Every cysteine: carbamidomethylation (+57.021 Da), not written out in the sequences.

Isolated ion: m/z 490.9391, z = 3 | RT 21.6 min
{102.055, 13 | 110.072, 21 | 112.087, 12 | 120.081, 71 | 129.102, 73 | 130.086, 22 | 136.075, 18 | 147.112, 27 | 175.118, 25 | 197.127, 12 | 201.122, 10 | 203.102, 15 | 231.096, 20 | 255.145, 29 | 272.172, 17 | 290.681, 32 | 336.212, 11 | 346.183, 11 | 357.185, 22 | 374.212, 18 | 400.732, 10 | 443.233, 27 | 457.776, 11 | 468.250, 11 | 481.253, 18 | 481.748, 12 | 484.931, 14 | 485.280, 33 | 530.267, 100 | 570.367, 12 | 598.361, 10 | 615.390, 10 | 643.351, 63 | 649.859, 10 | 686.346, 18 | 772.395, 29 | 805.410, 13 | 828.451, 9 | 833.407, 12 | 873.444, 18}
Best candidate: RAEKLTELSGNPR, probability 0.99
Elemental formula: C61H107N21O21
Calculated mass: 1469.7950 Da
Bond coverage: 9 of 12
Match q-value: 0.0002
Neutral mass: 1469.795 Da
Fragment annotation: 530.267 [y(5)], 643.351 [y(6)], 485.280 [b(4)], 290.681 [b(5)-H2O++], 772.395 [y(7)], 255.145 [y(2)-NH3], 443.233 [y(4)], 175.118 [y(1)], 357.185 [b(3)], 231.096 [internal TE], 873.444 [y(8)], 272.172 [y(2)], 203.102 [internal TE-CO], 484.931 [p-H2O+++], 102.055 [Imm-E], 570.367 [a(5)], 112.087 [Imm-R-NH3], 468.250 [b(4)-NH3], 598.361 [b(5)], 201.122 [internal LS], 828.451 [b(7)]

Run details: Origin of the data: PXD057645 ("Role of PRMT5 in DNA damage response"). The sample was obtained from Homo sapiens. The study examines PRMT5, a symmetric arginine dimethyltransferase, and its interacting nuclear and mitochondrial proteins in human cells, and evaluates arginine methylation of these partners. Peptides were produced with trypsin as the protease. Setup: Orbitrap Exploris 240, HCD.